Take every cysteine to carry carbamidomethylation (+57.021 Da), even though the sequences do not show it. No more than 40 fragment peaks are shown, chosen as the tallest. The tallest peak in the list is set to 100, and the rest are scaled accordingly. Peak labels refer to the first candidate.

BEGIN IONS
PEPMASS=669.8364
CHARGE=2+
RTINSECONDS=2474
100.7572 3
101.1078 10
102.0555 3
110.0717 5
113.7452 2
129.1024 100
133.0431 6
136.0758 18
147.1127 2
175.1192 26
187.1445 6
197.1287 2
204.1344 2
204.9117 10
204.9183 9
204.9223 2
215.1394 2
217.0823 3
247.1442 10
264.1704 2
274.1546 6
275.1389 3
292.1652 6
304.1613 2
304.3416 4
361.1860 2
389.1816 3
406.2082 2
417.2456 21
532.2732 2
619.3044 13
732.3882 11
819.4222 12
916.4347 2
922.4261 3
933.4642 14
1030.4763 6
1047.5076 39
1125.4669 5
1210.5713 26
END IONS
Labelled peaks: y1 +R (175.1192) | y2 +E (304.1613) | y3 +I (417.2456) | y4 +D (532.2732) | y5 +S (619.3044) | y6 +L (732.3882) | y7 +S (819.4222) | y8 +N (933.4642) | y9 +N (1047.5076) | y10 +Y (1210.5713) | b2 +KY (292.1652) | b3 +N (406.2082) | b8 (922.4261) | y8-NH3 (916.4347) | y9-NH3 (1030.4763) | b2-H2O (274.1546) | b2-NH3 (275.1389) | b3-NH3 (389.1816) | a1 (101.1078) | a2 (264.1704) | E immonium (102.0555) | Y immonium (136.0758)
ID: KYNNSLSDIER
Match confidence: confident
Runners-up: none
Mods: none
Chemical formula: C56H91N17O21
Monoisotopic mass: 1337.6575 Da
Precursor mass error: +0.5 ppm
Explained intensity: 56%
Backbone bonds with an ion: 10 of 10
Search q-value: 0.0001
Observed mass: 1337.658 Da
Residues the ladder does not order: none

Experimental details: Digestion protease: trypsin. The instrument in this experiment was Q Exactive.